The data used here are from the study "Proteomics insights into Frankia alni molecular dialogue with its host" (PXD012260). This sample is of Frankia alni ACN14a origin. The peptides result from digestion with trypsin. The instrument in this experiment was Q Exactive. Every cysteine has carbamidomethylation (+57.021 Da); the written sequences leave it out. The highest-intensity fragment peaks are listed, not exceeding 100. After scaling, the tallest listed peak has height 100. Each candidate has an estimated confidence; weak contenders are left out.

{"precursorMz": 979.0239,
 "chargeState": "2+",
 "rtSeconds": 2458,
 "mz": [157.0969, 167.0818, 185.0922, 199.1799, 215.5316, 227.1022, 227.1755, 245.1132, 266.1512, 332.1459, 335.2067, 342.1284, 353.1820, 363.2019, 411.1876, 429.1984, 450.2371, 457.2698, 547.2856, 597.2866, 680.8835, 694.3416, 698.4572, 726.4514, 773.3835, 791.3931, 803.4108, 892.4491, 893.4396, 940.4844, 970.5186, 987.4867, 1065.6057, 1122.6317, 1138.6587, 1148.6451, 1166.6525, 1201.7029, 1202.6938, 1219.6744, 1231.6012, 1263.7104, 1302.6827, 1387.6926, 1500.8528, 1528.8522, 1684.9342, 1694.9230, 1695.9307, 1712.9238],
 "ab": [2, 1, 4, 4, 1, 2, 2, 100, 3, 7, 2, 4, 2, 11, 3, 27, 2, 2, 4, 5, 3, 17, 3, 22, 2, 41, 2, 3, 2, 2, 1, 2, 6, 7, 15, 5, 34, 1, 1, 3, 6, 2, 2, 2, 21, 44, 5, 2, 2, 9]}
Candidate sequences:
1. LITELRPGGQTPPPAPSPE: 99%
Formula: C87H141N23O28; Theoretical neutral mass: 1956.0316 Da; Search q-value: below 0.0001; Source protein: Clp-family ATP-binding protease (FRAAL4431, Q0RHF5); Position in protein: 183-201; Order not shown by the fragments: T3-E4, P7-Q10, P14-A15, P18-E19
Matched peaks:
* 157.0969 = internal PS-CO
* 167.0818 = internal PS-H2O
* 185.0922 = internal PS
* 199.1799 = a2
* 227.1022 = y2-H2O
* 227.1755 = b2
* 245.1132 = y2
* 266.1512 = internal PPA
* 332.1459 = y3
* 353.1820 = internal PAPS
* 363.2019 = internal PPPA
* 411.1876 = y4-H2O
* 429.1984 = y4
* 450.2371 = internal PPAPS
* 457.2698 = b4
* 547.2856 = internal PPPAPS
* 597.2866 = y6
* 680.8835 = b13²⁺
* 694.3416 = y7
* 698.4572 = a6
* 726.4514 = b6
* 773.3835 = y8-H2O
* 791.3931 = y8
* 892.4491 = y9
* 970.5186 = precursor-NH3²⁺
* 1065.6057 = b10
* 1138.6587 = a11
* 1148.6451 = b11-H2O
* 1166.6525 = b11
* 1231.6012 = y13
* 1263.7104 = b12
* 1387.6926 = y14
* 1500.8528 = a15
* 1528.8522 = b15
* 1684.9342 = a17
* 1694.9230 = b17-H2O
* 1695.9307 = b17-H2O+i
* 1712.9238 = b17